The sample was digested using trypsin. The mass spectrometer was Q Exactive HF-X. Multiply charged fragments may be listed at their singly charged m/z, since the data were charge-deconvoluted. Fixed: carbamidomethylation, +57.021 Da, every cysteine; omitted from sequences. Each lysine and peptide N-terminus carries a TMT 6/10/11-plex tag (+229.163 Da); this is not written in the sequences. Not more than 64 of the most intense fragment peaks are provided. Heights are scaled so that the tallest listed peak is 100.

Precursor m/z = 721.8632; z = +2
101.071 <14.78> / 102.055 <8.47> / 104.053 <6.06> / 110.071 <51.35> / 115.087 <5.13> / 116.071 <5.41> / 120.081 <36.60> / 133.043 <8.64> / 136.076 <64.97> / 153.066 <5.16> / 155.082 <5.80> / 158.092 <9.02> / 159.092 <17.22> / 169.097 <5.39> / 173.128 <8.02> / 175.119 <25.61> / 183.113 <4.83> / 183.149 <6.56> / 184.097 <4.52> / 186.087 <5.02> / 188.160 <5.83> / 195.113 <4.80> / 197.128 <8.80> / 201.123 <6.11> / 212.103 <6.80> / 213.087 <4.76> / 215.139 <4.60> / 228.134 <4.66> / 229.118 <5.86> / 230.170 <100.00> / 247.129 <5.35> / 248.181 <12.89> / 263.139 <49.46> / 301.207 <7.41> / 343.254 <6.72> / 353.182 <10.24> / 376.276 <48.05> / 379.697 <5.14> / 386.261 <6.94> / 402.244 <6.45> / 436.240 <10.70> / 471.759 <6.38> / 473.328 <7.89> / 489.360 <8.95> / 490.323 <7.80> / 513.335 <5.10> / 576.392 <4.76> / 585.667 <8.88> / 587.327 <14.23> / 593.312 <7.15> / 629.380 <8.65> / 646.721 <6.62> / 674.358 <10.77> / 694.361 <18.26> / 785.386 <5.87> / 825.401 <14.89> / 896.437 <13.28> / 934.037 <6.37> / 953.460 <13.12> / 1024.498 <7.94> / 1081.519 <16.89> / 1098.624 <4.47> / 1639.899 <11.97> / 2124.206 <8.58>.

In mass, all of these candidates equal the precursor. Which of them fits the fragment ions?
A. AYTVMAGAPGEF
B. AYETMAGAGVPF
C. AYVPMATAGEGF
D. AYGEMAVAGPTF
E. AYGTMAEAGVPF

Answer: B

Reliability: 99%
Annotation: 102.055 is imm E, 104.053 is imm M, 120.081 is imm F, 136.076 is imm Y, 186.087 is internal GAG, 228.134 is internal AGV, 230.170 is tag ion, 263.139 is y2, 301.207 is b1, 593.312 is b3, 694.361 is b4, 825.401 is b5, 896.437 is b6, 953.460 is b7, 1024.498 is b8, 1081.519 is b9